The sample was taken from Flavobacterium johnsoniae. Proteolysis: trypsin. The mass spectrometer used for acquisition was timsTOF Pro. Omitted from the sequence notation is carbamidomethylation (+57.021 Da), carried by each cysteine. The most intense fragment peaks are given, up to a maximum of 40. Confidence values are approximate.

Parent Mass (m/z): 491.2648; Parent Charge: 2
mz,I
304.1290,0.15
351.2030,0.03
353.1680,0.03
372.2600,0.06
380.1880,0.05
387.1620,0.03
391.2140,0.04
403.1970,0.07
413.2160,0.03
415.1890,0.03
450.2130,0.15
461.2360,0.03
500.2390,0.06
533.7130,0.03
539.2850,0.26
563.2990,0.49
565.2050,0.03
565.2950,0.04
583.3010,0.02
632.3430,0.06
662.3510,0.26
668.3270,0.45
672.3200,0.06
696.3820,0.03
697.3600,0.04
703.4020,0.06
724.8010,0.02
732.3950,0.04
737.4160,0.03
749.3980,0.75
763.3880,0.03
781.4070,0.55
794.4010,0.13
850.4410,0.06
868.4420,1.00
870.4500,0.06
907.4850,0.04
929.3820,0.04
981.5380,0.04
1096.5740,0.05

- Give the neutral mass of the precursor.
  Neutral mass: 980.515 Da; formula: (m/z − 1.00728) × 2.

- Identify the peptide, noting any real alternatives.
  ISLESTFGK
Confidence: confident
Competing matches: none

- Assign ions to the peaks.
  y3 = 351.2030, y7²⁺ = 391.2140, y5 = 539.2850, y6 = 668.3270, y7 = 781.4070, y8-H2O = 850.4410, y8 = 868.4420

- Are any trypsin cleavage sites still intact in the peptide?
  Missed sites: 0.

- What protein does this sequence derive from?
  histidine kinase (SAMN05444388_111136, A0A1M5THU2), residues 527 to 535.